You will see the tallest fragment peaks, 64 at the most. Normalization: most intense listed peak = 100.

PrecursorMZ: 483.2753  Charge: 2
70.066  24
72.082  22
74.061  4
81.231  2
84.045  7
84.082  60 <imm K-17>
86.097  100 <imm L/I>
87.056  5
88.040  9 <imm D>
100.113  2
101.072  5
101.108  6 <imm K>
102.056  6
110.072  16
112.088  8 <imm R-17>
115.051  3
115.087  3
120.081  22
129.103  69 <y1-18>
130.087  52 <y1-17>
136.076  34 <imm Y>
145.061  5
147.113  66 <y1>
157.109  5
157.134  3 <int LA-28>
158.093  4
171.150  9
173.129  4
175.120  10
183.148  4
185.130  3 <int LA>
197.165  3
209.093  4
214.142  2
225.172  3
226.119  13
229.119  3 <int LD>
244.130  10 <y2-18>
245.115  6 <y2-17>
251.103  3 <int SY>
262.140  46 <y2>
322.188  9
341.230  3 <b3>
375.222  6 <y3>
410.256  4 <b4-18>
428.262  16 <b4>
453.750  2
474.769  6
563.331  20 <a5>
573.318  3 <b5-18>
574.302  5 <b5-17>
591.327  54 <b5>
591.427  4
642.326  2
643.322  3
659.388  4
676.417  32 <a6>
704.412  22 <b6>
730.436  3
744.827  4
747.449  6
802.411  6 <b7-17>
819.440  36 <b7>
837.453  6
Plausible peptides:
1. RLASYLDK - 0.99
PTMs: none
Precursor mass error: +1.9 ppm
Intensity explained: 74%
Specificity: one end was not made by the enzyme

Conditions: Taxon: Toxoplasma gondii RH. Sample conditions: strain: RH TIR1; material: tachyzoites grown in human foreskin fibroblasts; genotype: parental (RHTIR1); treatment: no auxin (IAA); time: 48 h post-infection; extract: anti-HA immunoprecipitate. Peptides were generated by digestion with trypsin. Mass spectrometer: Q Exactive HF. Fragmentation method: HCD.